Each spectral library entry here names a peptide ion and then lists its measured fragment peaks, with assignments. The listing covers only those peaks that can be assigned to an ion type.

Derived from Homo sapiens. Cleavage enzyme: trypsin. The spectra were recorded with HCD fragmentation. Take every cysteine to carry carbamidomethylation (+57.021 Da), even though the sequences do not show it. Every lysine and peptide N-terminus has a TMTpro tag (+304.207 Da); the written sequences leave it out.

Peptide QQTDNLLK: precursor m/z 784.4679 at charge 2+
451.319 | 999 [y1] / 777.404 | 622 [b4] / 1004.531 | 617 [b6] / 433.272 | 565 [b1] / 305.213 | 547 [intact tag] / 891.448 | 518 [b5] / 1117.614 | 474 [b7] / 791.528 | 471 [y4] / 564.403 | 464 [y2] / 775.952 | 368 [precursor-NH3 2+] /
561.330 | 314 [b2] / 1135.665 | 269 [y7] / 1007.603 | 229 [y6] / 662.379 | 209 [b3] / 906.556 | 189 [y5] / 976.537 | 181 [a6] / 677.486 | 172 [y3] / 775.464 | 164 [precursor-H2O 2+] / 405.277 | 155 [a1] / 863.450 | 106 [a5] /
533.335 | 87 [a2] / 634.382 | 68 [a3] / 331.124 | 45 [TDN internal] / 1089.625 | 41 [a7]
P(correct): 0.99

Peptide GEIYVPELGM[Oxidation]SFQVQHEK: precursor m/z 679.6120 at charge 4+
136.075 | 999 [imm Y] / 767.424 | 930 [b4] / 604.361 | 851 [b3] / 491.277 | 531 [b2] / 451.318 | 521 [y1] / 227.102 | 362 [PE internal] / 866.492 | 330 [b5] / 717.419 | 282 [y3] / 120.080 | 237 [imm F] / 199.107 | 225 [PE-CO internal] /
925.974 | 217 [y13 2+ iso1] / 576.366 | 198 [a3] / 893.474 | 186 [y13-CH4SO 2+] / 739.429 | 172 [a4] / 580.362 | 167 [y2] / 925.472 | 155 [y13 2+] / 755.883 | 145 [y10 2+] / 305.213 | 142 [intact tag] / 812.927 | 123 [y11 2+ iso1] / 845.481 | 118 [y4] /
812.425 | 104 [y11 2+] / 723.885 | 103 [y10-CH4SO 2+] / 617.318 | 102 [y13 3+] / 944.547 | 85 [y5] / 340.186 | 80 [PEL internal] / 828.449 | 78 [y4-NH3] / 463.282 | 78 [a2] / 359.214 | 70 [y3 2+] / 780.928 | 69 [y11-CH4SO 2+ iso1] / 362.235 | 64 [b1] /
780.427 | 52 [y11-CH4SO 2+] / 838.498 | 51 [a5] / 414.729 | 50 [y4-NH3 2+] / 653.855 | 48 [y8 2+] / 827.466 | 43 [y4-H2O] / 610.341 | 41 [y7 2+] / 171.112 | 40 [LG internal] / 228.134 | 38 [QV internal] / 249.097 | 37 [HE-H2O internal] / 276.134 | 36 [FQ internal] /
267.109 | 33 [HE internal] / 727.372 | 33 [y9 2+] / 1055.574 | 31 [y6-NH3] / 235.107 | 31 [SF internal] / 562.350 | 29 [y2-H2O] / 397.207 | 28 [PELG internal] / 544.241 | 27 [PELGM[Oxidation] internal] / 1625.806 | 27 [b12-H2O] / 197.128 | 27 [VP internal]
P(correct): 0.99